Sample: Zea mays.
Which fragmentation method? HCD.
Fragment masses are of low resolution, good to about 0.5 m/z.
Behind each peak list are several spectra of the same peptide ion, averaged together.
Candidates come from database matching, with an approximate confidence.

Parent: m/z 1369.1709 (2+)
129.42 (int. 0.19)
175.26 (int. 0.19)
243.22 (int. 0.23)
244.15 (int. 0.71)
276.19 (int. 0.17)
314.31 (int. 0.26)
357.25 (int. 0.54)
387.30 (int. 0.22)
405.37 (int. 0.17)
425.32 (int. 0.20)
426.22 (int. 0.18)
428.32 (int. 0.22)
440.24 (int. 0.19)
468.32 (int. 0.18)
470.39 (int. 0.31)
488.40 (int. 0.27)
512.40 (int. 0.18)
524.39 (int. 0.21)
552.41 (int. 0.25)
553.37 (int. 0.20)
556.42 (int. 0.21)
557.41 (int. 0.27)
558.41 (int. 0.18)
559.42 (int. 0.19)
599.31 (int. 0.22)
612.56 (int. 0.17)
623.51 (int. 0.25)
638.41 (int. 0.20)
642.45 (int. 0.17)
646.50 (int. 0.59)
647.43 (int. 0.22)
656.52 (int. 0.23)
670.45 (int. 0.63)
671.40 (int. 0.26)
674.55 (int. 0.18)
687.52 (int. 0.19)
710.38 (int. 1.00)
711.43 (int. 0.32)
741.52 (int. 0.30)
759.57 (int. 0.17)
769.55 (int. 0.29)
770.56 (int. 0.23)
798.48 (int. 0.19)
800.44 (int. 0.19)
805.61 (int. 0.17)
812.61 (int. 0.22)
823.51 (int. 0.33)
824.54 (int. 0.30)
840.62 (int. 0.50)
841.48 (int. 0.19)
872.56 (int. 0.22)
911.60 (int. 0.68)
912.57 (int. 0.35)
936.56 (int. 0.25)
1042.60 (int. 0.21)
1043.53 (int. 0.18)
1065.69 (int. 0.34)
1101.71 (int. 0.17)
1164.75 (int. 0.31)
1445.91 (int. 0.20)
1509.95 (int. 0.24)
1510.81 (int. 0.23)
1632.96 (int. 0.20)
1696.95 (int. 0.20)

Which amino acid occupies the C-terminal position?
Lysine, K.

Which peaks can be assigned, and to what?
244.15 → b2
276.19 → y2
357.25 → b3
387.30 → y3-18
405.37 → y3
470.39 → b4
552.41 → y4
599.31 → b5
623.51 → y5
642.45 → a6
670.45 → b6
671.40 → b6 13C
710.38 → y6
711.43 → y6 13C
741.52 → a7
769.55 → b7
812.61 → a8
823.51 → y7
840.62 → b8
841.48 → b8 13C
911.60 → b9
912.57 → b9 13C
936.56 → y8
1042.60 → b10
1065.69 → y9
1101.71 → a11
1164.75 → y10
1509.95 → y13
1510.81 → y13 13C

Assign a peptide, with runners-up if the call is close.
  DQIIEAVAAMSVMDVVELISAM(+15.99)EEK	0.99